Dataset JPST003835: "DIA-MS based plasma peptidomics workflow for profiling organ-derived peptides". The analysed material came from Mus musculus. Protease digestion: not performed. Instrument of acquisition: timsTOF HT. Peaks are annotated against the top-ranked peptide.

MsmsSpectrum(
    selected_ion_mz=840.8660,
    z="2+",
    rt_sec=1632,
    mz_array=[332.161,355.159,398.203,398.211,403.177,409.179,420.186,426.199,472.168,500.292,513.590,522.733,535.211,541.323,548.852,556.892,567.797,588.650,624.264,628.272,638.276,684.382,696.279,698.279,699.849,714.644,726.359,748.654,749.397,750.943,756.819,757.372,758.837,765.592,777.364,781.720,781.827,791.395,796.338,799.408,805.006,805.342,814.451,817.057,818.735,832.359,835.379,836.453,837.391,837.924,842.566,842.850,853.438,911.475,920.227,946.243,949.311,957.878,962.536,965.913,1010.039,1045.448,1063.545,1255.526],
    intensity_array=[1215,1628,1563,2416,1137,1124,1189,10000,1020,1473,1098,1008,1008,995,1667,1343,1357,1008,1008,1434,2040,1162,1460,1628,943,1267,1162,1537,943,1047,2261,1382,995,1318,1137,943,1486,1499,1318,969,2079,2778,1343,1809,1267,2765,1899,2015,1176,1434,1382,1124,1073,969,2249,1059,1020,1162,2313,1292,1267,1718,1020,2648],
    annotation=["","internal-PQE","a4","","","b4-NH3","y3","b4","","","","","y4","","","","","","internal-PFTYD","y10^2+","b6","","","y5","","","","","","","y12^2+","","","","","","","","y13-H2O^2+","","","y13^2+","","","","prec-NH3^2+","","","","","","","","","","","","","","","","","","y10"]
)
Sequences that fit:
  APQEPDPFTYDYHT	secure, 99%
Modifications: none
Molecular formula: C77H101N17O26
Theoretical neutral mass: 1679.7104 Da
Precursor error: +4.2 ppm
Share of listed intensity explained: 34%
Observed mass: 1679.717 Da
Residues the ladder does not order: Q3-E4, P5-D6, P7-T9, Y12-T14